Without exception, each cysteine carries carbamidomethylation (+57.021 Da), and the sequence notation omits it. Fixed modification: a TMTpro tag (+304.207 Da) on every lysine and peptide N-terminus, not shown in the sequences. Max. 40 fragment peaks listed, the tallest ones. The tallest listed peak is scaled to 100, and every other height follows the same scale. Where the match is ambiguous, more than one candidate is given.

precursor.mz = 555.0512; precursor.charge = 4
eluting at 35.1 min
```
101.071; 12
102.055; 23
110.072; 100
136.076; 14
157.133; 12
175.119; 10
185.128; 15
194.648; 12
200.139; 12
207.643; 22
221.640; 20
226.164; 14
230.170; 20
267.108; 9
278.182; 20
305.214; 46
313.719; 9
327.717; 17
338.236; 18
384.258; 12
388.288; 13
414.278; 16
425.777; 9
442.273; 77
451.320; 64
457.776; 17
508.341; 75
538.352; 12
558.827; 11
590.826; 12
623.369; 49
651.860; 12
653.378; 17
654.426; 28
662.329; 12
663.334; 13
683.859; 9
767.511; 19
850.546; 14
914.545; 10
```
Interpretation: HLVIM(ox)HEEGEVDGK
Reliability: 99%
Mods: oxidation on M5
Chemical formula: C84[13C]14H159N21[15N]4O30S
Explained intensity: 72%
Bonds covered: 10 of 13
Protein: Vinculin (VCL, P18206)
Residues: 22-35
Species: Homo sapiens
Residues the ladder does not order: H6-E7, E8-G9, E10-V11
Fragment annotation:
451.32: y1
226.16: y1^2
508.34: y2
623.37: y3
442.27: b1
221.64: b1^2
278.18: b2^2
654.43: b3
327.72: b3^2
767.51: b4
384.26: b4^2
914.55: b5
457.78: b5^2
590.83: b7^2
683.86: b9^2
850.55: b5-CH4SO
414.28: a1
267.11: int. HE
102.06: E immonium
110.07: H immonium
305.21: tag ion

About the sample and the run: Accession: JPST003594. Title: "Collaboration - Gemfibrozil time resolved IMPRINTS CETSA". Sample from Homo sapiens. Experimental condition: strain: PC3; fraction: 7. Protein digestion was performed with trypsin. Note that the data were acquired on Q Exactive with HCD fragmentation.